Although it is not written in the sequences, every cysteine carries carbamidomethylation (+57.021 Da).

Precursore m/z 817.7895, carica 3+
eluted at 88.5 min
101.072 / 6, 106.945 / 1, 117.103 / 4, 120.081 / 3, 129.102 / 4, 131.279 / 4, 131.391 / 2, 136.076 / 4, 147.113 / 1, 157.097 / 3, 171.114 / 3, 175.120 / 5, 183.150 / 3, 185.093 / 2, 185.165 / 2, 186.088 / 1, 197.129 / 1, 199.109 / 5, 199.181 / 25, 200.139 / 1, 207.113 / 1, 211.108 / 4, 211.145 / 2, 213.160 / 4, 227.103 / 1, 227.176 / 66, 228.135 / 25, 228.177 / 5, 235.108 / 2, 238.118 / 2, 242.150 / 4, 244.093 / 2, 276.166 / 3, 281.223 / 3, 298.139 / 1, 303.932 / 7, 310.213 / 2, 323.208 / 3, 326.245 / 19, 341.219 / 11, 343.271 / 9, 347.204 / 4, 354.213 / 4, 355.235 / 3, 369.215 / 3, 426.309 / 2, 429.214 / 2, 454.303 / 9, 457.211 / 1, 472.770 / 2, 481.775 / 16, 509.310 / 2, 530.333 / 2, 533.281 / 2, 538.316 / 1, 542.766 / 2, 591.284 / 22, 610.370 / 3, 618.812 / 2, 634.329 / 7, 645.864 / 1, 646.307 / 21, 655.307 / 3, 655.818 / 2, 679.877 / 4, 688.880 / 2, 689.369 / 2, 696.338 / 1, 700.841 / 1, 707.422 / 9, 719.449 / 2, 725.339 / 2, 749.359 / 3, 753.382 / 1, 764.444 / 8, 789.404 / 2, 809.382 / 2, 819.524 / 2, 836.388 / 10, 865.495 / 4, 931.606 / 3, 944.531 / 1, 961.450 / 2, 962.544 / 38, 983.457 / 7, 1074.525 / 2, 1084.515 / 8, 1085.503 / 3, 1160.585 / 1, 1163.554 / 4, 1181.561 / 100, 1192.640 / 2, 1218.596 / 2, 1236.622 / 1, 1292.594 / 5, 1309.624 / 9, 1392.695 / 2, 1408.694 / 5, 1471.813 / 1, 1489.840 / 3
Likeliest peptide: SPPKVPIVIQDDSLPTGPPPQIR
Probability: 99%
Formula: C111H183N29O33; Theoretical neutral mass: 2450.3533 Da; Mass error: -2.7 ppm; Intensity explained: 20%; Cleavages seen: 12 of 22; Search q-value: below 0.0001; Protein: SUZ RNA-binding domain-containing (Szrd1, Q6NXN1); Residues: 39-61; Observed mass: 2450.347 Da
Peak identities: 101.072 -> Imm-Q, 157.097 -> a2, 175.120 -> y1, 185.093 -> b2, 354.213 -> y6++, 472.770 -> y9-H2O++, 481.775 -> y9++, 509.310 -> b5, 530.333 -> b10++, 538.316 -> y10++, 610.370 -> y5, 679.877 -> b13-H2O++, 688.880 -> b13++, 707.422 -> y6, 719.449 -> b7, 764.444 -> y7, 865.495 -> y8, 931.606 -> b9, 944.531 -> y9-H2O, 962.544 -> y9, 1392.695 -> y13, 1471.813 -> b14-H2O, 1489.840 -> b14

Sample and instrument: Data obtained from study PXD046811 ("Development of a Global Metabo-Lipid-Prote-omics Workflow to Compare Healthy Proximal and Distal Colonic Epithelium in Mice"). Sample species: Mus musculus. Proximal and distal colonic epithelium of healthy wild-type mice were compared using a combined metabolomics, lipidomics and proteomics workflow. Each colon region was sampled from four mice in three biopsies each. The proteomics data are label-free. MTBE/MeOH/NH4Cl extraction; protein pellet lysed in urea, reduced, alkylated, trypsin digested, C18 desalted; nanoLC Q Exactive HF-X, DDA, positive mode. The sample: genotype: wild type; health: healthy. Proteins were proteolysed with trypsin. Run on Q Exactive HF-X, fragmented with HCD.